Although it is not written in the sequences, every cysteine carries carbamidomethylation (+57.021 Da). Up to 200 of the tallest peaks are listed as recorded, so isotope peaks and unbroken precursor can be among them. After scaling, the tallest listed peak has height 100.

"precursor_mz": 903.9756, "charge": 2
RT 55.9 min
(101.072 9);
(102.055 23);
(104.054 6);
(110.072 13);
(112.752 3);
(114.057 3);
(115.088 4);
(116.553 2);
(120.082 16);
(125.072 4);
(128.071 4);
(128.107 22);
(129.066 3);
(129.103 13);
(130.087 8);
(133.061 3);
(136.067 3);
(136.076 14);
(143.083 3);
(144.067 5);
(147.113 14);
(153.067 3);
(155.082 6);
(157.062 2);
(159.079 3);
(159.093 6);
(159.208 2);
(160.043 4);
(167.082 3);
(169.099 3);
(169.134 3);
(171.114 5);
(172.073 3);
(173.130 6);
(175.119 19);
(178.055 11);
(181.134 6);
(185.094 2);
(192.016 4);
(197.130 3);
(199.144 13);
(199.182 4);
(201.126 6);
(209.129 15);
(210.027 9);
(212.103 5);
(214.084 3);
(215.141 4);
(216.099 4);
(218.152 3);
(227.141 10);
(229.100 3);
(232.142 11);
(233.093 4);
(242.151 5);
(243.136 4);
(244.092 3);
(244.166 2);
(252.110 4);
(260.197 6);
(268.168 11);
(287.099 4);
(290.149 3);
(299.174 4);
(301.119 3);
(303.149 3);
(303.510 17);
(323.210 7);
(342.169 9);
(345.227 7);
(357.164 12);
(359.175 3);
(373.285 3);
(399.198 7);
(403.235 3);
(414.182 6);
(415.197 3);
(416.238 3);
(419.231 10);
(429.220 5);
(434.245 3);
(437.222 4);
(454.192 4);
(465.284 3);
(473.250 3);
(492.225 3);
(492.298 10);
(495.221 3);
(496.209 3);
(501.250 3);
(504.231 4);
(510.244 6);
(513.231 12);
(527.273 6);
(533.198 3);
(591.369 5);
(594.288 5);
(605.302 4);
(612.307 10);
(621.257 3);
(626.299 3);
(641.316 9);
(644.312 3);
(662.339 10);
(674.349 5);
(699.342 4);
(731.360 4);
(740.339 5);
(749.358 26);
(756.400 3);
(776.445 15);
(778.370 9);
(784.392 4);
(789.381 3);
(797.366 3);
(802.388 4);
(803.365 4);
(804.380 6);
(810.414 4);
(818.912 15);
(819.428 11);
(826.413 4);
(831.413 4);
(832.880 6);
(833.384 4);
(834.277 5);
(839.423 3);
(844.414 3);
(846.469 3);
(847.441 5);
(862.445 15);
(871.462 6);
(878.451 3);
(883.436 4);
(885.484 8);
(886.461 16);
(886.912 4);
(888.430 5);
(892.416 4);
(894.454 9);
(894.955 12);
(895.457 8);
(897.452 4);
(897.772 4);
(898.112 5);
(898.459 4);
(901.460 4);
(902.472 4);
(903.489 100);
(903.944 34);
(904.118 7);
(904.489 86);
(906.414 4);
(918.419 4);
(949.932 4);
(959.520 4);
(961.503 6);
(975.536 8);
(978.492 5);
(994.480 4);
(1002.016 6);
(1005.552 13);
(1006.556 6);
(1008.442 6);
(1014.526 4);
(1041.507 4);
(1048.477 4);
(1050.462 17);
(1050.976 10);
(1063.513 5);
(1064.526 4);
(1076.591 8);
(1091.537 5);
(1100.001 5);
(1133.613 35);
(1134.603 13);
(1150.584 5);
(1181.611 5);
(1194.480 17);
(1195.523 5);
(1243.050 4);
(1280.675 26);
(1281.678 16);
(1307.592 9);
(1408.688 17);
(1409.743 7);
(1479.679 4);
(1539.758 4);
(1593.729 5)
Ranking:
- LGPMQFGATQGQVFLGR, probability 99%
Chemical formula: C81H127N23O22S | Calculated monoisotopic mass: 1805.9247 Da | Precursor mass error: +6.6 ppm | Matched intensity: 23% | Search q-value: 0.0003 | Protein match: ATP-dependent zinc metalloprotease FtsH (ftsH, A0ABT6TR96) | Protein positions: 527-543 | Neutral mass: 1805.937 Da
Interpreted peaks: imm(Q) at 101.072, imm(M) at 104.054, imm(F) at 120.082, b2 at 171.114, y1 at 175.119, y2 at 232.142, b3 at 268.168, y3 at 345.227, int PMQ at 357.164, b4 at 399.198, int GPMQ at 414.182, int TQGQ at 415.197, y4 at 492.298, int PMQF at 504.231, b5-NH3 at 510.244, b5 at 527.273, y5 at 591.369, b6 at 674.349, b7 at 731.360, y7 at 776.445, b8-H2O at 784.392, b8 at 802.388, y15-NH3(2+) at 810.414, y15(2+) at 818.912, y16(2+) at 847.441, precursor-H2O(2+) at 894.955, precursor-H2O(2+) isotope at 895.457, y9 at 1005.552, y9 isotope at 1006.556, y10 at 1076.591, y11 at 1133.613, y12 at 1280.675, y12 isotope at 1281.678, y14 at 1539.758

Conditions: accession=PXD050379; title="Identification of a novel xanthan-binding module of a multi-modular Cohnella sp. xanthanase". Source species: Cohnella sp. Experimental condition: strain: 56 VKM B-36720; genome: JAZDQE000000000; material: culture supernatant (secretome); extract: in-gel tryptic digest. The peptides result from digestion with trypsin. Peptides were fragmented with HCD and the spectra were recorded on Q Exactive HF.